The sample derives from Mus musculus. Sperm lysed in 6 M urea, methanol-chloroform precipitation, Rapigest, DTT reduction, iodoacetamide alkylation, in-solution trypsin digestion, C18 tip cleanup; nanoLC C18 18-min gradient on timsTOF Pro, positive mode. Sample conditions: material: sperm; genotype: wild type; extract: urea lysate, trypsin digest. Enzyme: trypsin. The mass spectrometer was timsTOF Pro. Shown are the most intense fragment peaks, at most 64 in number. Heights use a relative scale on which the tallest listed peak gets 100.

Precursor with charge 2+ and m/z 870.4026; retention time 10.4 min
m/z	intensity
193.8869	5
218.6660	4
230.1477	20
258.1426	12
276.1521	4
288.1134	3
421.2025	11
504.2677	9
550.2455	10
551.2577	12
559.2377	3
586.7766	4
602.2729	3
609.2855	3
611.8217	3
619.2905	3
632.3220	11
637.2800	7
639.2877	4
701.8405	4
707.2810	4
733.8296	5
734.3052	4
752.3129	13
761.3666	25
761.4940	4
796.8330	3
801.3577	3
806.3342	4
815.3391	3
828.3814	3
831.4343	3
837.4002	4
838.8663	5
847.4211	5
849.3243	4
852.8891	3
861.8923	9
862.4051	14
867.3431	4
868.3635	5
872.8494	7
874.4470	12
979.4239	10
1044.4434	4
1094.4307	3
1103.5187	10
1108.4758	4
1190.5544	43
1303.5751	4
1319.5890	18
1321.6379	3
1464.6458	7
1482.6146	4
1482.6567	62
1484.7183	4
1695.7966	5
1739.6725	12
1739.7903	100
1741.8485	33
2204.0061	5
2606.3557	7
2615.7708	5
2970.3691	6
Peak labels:
ion	m/z
y2 +EK	276.1521
y4 +DL	504.2677
y5 +Q	632.3220
y6 +E	761.3666
y7 +L	874.4470
y9 +DN	1103.5187
y10 +S	1190.5544
y11 +E	1319.5890
y12 +Y	1482.6567
b2 +(cam)-SL	258.1426
b3 +Y	421.2025
b4 +E	550.2455
b5 +S	637.2800
b6 +D	752.3129
b8 +NL	979.4239
b9 +E	1108.4758
b12 +QDL	1464.6458
y10-H2O++	586.7766
b6-H2O	734.3052
b7-NH3	849.3243
a2	230.1477
a5	609.2855
parent-NH3++	861.8923
parent	1739.7903
Call: (cam)-SLYESDNLEQDLEK, probability 0.65; alternatively anything else, probability 0.35